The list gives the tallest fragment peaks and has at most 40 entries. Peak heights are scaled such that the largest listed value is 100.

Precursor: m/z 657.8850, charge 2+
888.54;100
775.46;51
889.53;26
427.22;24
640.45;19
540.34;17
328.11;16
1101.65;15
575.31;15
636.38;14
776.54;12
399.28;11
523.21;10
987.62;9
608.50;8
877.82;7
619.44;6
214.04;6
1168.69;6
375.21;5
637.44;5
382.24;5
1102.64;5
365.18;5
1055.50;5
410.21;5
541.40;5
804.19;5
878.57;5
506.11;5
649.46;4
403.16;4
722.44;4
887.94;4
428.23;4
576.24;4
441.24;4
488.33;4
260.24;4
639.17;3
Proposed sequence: VNNVILSSLDIK (99%)
Modified residues: none
Calculated monoisotopic mass: 1313.7555 Da
Precursor error: -0.0 ppm
Taxon: Clostridioides difficile
Peaks accounted for: 260.24 y2, 375.21 y3, 488.33 y4, 575.31 y5, 775.46 y7, 888.54 y8, 987.62 y9, 1101.65 y10, 608.50 y11^2, 214.04 b2, 328.11 b3, 427.22 b4, 540.34 b5, 1055.50 b10, 1168.69 b11, 410.21 b4-NH3, 523.21 b5-NH3, 636.38 b6-NH3, 722.44 b7-H2O, 399.28 a4, 428.23 b4 isotope, 541.40 b5 isotope, 576.24 y5 isotope, 637.44 b6-NH3 isotope, 776.54 y7 isotope, 889.53 y8 isotope, 1102.64 y10 isotope

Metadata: Sample: Clostridioides difficile 050-P50-2011. Conditions of this sample: material: cells (cytoplasmic proteome); genotype: wild type; treatment: high iron; dose: 15 µM iron; time: exponential growth phase; medium: Clostridium difficile minimal medium (CDMM). Digest: trypsin. Recorded with CID fragmentation (instrument: LTQ Orbitrap Elite). Fragment masses are of low resolution, good to about 0.5 m/z.